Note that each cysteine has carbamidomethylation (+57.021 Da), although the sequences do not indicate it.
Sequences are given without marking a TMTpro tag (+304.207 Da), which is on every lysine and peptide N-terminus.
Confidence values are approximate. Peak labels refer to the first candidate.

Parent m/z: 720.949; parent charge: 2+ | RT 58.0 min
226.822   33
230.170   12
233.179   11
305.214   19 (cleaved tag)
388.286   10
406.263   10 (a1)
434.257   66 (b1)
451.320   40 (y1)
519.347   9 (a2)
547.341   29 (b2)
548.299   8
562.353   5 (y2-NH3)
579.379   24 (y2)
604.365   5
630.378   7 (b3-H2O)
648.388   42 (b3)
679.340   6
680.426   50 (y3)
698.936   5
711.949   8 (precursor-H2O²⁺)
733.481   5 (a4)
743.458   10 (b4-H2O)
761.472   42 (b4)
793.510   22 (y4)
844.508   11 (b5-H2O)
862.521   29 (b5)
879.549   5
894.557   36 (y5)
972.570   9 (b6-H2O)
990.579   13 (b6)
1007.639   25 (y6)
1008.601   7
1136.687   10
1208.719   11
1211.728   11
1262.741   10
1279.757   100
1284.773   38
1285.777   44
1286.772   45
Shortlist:
* EITLTQK (prob. 99%)
Monoisotopic mass: 1439.8845 Da
Bond coverage: 6 of 6
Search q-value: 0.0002
From protein: Outer membrane efflux protein (tolC, Q6MP65)
Organism: Bdellovibrio bacteriovorus

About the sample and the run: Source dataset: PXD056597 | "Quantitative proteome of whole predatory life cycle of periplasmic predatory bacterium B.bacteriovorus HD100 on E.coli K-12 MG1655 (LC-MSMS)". Taxon: Bdellovibrio bacteriovorus HD100. Digestion protease: trypsin. Data were collected on Orbitrap Fusion Lumos.